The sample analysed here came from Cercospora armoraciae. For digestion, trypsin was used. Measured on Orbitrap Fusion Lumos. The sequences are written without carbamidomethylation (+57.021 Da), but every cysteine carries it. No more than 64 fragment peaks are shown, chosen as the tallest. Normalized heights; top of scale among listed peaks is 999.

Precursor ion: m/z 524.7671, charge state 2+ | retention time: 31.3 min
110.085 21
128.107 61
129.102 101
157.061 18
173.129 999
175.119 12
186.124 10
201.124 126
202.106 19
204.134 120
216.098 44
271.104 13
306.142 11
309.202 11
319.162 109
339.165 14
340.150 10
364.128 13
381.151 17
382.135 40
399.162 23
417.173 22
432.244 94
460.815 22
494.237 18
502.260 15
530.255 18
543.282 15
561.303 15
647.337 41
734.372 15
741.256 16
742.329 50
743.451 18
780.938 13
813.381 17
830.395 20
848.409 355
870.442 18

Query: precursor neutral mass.
Take the m/z, subtract 1.00728, multiply what remains by 2, and you get 1047.520 Da.

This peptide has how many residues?
The peptide is 11 residues long.

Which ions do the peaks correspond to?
[(204.134, "y2 +GK"), (319.162, "y3 +N[+0.9840]"), (432.244, "y4 +I"), (647.337, "y6 +SQ"), (734.372, "y7 +S"), (848.409, "y9 +GG"), (201.124, "b2 +TV"), (129.102, "y1-H2O"), (186.124, "y2-H2O"), (543.282, "y5-NH3"), (830.395, "y9-H2O"), (173.129, "a2"), (216.098, "internal SQ")]

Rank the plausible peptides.
TVGGSSQIN[+0.9840]GK (prob. 99%)

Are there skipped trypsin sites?
No, none.

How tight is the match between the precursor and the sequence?
The computed m/z is 524.7671; the error is therefore 0.0 ppm.

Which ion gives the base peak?
m/z 173.129 represents a2, namely the first 2 residues (TV), charge 1+, minus CO.